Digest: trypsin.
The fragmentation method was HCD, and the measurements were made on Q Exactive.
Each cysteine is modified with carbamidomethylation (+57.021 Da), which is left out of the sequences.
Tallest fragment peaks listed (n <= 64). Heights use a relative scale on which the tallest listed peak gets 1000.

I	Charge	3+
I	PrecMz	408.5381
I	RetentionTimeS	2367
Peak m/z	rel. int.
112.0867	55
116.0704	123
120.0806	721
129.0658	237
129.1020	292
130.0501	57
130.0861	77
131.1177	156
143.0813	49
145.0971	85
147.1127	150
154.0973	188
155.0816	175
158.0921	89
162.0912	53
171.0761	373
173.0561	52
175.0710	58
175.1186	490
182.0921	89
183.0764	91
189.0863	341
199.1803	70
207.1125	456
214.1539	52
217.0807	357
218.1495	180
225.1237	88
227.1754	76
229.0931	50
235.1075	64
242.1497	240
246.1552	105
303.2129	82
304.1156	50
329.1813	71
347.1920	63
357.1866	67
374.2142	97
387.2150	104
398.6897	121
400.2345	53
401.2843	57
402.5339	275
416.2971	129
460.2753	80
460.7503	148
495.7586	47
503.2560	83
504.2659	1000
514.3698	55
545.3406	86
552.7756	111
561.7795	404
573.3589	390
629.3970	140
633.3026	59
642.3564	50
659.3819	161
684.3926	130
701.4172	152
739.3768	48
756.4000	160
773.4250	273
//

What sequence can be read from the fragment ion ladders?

A precursor at m/z 408.5381 with charge 3+ means a neutral mass of 1222.592 Da.

The y ladder begins at 19.018 (water plus a proton) and is read from the C-terminus:
y1 175.1186: +156.1008 = R
y2 303.2129: +128.0943 = K
y3 416.2971: +113.0842 = L/I
y4 545.3406: +129.0435 = E
y5 659.3819: +114.0413 = N
y6 773.4250: +114.0431 = N
From the end of the y ladder to the whole peptide (MH+): 450.17 = an unassigned stretch

Take a proton (1.007) as the start and read the b series from the N-terminus:
b2 217.0807: +216.0734 = a gap (could be D + T, or E + S, in either order)
b3 304.1156: +87.0349 = S

Between the cleavages of b 304.1156 and y 773.4250, by the precursor mass: 147.07 = F

These steps get as far as [gap 216.0734]SFNNELKR, leaving the gaps open. L is written for L/I.

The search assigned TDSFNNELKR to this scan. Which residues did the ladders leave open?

The gap of 216.0734 is TD, calculated 216.075.
The peptide's calculated mass is 1222.594 Da.

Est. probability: 0.99
Explained peaks:
175.1186 y1
303.2129 y2
416.2971 y3
545.3406 y4
659.3819 y5
773.4250 y6
387.2150 y6++
460.7503 y7++
504.2659 y8++
561.7795 y9++
217.0807 b2
304.1156 b3
158.0921 y1-NH3
642.3564 y5-NH3
756.4000 y6-NH3
552.7756 y9-H2O++
189.0863 a2
402.5339 parent-H2O+++
207.1125 SF-CO internal
229.0931 NN internal
235.1075 SF internal
112.0867 immonium R-NH3
120.0806 immonium F